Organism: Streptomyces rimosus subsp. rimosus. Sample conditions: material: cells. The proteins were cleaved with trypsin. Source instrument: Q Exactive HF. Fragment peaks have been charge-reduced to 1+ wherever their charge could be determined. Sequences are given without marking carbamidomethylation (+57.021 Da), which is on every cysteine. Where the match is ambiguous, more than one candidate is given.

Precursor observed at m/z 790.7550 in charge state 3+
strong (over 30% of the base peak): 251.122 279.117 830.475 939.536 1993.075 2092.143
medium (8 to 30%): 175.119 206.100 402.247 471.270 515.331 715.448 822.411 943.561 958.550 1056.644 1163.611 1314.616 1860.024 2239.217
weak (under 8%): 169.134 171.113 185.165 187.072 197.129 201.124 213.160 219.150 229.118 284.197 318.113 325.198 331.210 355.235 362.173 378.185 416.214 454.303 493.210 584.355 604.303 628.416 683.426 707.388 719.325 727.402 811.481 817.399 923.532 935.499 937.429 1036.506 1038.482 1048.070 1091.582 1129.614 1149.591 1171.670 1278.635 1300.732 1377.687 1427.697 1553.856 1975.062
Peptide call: MFVDPARPGVEDLIDSIIAGVR (prob. 99%)
Formula: C105H172N28O32S; Intensity explained: 74%; Bonds covered: 15 of 21; Source protein: GMP reductase (guaB3, A0ABY3ZAC7); Position in protein: 419-440; Residues the ladder does not order: P5-R7, P8-E11, G20-V21
Assigned peaks: {"y1": 175.119, "y3": 331.210, "y4": 402.247, "y5": 515.331, "y6": 628.416, "y7": 715.448, "y8": 830.475, "y9": 943.561, "y10": 1056.644, "y11": 1171.670, "y15": 1553.856, "y18++": 939.536, "y19": 1993.075, "y20": 2092.143, "y21": 2239.217, "b2": 279.117, "b3": 378.185, "b4": 493.210, "b7": 817.399, "b12": 1314.616, "b13": 1427.697, "y18-H2O": 1860.024, "y19-H2O": 1975.062, "a2": 251.122, "int(SI)": 201.124, "int(VE)": 229.118, "int(PAR)": 325.198, "int(IIAG)": 355.235, "int(FVD)": 362.173}